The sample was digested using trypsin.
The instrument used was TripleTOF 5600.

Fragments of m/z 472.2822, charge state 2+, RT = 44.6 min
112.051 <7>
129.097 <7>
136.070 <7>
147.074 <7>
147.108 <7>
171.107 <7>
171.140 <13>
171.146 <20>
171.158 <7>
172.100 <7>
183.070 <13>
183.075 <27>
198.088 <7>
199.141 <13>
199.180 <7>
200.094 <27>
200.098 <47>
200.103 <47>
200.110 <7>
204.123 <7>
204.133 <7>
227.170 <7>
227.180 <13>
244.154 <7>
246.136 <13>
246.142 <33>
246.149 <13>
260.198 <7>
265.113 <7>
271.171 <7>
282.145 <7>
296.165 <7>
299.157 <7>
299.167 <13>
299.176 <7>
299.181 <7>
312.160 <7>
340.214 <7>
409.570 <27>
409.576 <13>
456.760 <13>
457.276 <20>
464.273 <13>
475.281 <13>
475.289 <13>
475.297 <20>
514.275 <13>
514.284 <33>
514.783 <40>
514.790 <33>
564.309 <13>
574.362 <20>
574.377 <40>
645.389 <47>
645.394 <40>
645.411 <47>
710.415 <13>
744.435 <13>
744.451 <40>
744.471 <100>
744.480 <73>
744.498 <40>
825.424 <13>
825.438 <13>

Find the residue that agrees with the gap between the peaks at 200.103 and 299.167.
A difference of 99.064 is observed; it matches valine (V), residue mass 99.068.

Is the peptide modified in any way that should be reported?
None to report.

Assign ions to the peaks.
260.198 is y2 +LK | 475.289 is y4 +NT | 574.362 is y5 +V | 645.394 is y6 +A | 744.471 is y7 +V | 200.103 is b2 +AQ | 299.167 is b3 +V | 457.276 is y4-H2O | 183.075 is b2-NH3 | 282.145 is b3-NH3 | 271.171 is a3

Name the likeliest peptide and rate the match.
  AQVAVNTLK 0.95